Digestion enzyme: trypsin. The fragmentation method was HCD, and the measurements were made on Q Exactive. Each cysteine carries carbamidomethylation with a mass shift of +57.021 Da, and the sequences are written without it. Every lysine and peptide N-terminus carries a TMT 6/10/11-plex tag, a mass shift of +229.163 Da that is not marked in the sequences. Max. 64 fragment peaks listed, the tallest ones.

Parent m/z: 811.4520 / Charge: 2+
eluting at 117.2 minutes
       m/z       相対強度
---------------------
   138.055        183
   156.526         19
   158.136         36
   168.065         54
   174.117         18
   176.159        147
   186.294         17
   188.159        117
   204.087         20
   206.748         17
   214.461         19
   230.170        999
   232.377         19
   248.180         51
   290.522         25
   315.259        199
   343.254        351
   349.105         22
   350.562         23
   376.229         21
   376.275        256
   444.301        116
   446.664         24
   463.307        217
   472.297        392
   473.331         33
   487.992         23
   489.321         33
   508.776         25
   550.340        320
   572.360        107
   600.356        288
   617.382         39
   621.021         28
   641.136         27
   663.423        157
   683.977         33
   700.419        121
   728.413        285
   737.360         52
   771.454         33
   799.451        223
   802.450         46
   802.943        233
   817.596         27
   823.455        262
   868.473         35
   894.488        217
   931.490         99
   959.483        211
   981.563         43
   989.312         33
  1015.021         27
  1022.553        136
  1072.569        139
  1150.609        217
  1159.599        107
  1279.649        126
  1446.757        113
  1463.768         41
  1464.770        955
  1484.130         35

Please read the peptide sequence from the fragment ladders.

The precursor has m/z 811.4520 and charge 2+, which gives a neutral mass of 1620.889 Da.

y series, C-terminal residue first, counted from water plus a proton (19.018):
y1 376.275: +357.257 = K(+229.16)
y2 463.307: +87.032 = S
y3 550.340: +87.033 = S
y4 663.423: +113.083 = L/I
y5 823.455: +160.032 = C(+57.02)
y6 894.488: +71.033 = A
y7 1022.553: +128.065 = Q
y8 1150.609: +128.056 = Q
y9 1279.649: +129.040 = E
The gap from the last y ion to the whole peptide (MH+) is 342.25, which corresponds to L/I with the terminal +229.16

The b series is read from the N-terminus and starts from a proton (1.007):
b1 343.254: +342.247 = L/I with the terminal +229.16
b2 472.297: +129.043 = E
b3 600.356: +128.059 = Q
b4 728.413: +128.057 = Q
b5 799.451: +71.038 = A
b6 959.483: +160.032 = C(+57.02)
b7 1072.569: +113.086 = L/I
b8 1159.599: +87.030 = S
Between the last b ion and the whole peptide (MH+ - H2O): 444.29 = a gap (could be K(+229.16) + S, in either order)

The matching sequence is LEQQACLSSK, which has a calculated mass of 1620.891 Da. Note that the steps do not separate L from I.

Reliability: almost certain, 99%
Matched peaks: 230.170 intact tag; 315.259 a1; 343.254 b1; 376.275 y1; 444.301 a2; 463.307 y2; 472.297 b2; 550.340 y3; 572.360 a3; 600.356 b3; 663.423 y4; 700.419 a4; 728.413 b4; 771.454 a5; 799.451 b5; 802.450 prec-H2O++; 802.943 prec-NH3++; 823.455 y5; 894.488 y6; 931.490 a6; 959.483 b6; 1022.553 y7; 1072.569 b7; 1150.609 y8; 1159.599 b8; 1279.649 y9